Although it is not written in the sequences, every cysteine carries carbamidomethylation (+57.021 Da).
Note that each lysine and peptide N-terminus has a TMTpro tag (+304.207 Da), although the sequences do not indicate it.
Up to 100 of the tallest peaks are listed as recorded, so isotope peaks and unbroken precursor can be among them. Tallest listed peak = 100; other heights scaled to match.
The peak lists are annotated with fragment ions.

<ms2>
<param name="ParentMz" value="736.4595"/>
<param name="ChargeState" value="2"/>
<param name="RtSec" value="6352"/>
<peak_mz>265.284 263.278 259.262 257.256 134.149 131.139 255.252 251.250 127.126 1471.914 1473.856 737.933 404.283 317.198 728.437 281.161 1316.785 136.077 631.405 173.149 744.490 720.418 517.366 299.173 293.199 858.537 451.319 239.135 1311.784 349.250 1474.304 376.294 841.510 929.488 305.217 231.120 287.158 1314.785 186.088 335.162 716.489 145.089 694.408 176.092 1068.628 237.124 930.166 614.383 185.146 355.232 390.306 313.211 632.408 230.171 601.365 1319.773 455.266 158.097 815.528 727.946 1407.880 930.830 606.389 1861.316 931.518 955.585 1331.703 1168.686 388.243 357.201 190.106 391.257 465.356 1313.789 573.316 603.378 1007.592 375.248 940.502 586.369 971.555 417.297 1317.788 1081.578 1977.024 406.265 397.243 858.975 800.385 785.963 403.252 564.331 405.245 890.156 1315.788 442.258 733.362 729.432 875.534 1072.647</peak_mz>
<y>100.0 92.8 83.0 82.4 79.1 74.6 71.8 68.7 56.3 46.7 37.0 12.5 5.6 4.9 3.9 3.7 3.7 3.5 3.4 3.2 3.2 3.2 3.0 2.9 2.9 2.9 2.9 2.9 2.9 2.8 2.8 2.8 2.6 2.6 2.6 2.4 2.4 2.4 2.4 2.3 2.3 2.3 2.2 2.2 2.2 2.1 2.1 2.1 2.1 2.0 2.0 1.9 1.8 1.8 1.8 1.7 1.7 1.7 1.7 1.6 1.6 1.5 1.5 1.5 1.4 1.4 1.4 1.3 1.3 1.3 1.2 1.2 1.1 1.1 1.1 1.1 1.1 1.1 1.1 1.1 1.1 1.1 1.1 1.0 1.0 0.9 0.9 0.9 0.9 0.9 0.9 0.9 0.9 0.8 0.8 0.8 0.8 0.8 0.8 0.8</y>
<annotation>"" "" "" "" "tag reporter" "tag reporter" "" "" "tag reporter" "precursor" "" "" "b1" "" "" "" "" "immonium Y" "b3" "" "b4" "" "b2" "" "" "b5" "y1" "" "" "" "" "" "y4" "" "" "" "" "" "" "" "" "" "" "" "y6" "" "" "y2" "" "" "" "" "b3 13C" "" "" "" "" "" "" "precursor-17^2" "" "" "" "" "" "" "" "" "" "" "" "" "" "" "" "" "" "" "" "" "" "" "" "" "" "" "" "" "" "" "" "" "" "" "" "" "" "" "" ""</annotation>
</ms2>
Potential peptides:
1) VINLNYK (confidence 0.55)
Precursor neutral mass: 1470.904 Da

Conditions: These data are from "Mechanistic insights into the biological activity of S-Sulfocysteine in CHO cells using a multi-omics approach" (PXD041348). The biological material was derived from Cricetulus griseus. Experimental condition: run type: fraction series; strain: CHO-K1 GS; material: cells; extract: tryptic peptides, high pH reversed-phase fraction; fraction: fraction 4. Digest: trypsin. Acquisition was done on timsTOF Pro.